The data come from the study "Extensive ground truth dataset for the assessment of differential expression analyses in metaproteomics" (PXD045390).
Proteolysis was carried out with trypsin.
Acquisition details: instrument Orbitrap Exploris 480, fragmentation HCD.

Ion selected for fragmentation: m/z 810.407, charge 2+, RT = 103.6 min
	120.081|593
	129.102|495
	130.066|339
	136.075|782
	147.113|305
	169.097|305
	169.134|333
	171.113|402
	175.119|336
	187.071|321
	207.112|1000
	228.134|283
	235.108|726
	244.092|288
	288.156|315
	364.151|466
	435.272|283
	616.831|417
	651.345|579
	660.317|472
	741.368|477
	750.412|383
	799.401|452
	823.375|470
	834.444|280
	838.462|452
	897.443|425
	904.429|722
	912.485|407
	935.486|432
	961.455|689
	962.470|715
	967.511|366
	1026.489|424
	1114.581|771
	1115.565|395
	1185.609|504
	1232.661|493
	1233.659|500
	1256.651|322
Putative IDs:
  SFEAAFELQTSYVK: probable
PTMs: none
Elemental formula: C75H110N16O24
Share of listed intensity explained: 36%
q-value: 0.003
Neutral mass: 1618.799 Da
Peak assignments:
	120.081|593 imm F
	129.102|495 y(1)-H2O
	130.066|339 unassigned
	136.075|782 imm Y
	147.113|305 y(1)
	169.097|305 unassigned
	169.134|333 unassigned
	171.113|402 unassigned
	175.119|336 unassigned
	187.071|321 unassigned
	207.112|1000 a(2)
	228.134|283 unassigned
	235.108|726 b(2)
	244.092|288 unassigned
	288.156|315 unassigned
	364.151|466 b(3)
	435.272|283 unassigned
	616.831|417 unassigned
	651.345|579 unassigned
	660.317|472 unassigned
	741.368|477 unassigned
	750.412|383 unassigned
	799.401|452 unassigned
	823.375|470 unassigned
	834.444|280 unassigned
	838.462|452 y(7)
	897.443|425 unassigned
	904.429|722 unassigned
	912.485|407 unassigned
	935.486|432 unassigned
	961.455|689 unassigned
	962.470|715 unassigned
	967.511|366 y(8)
	1026.489|424 unassigned
	1114.581|771 y(9)
	1115.565|395 unassigned
	1185.609|504 y(10)
	1232.661|493 unassigned
	1233.659|500 unassigned
	1256.651|322 y(11)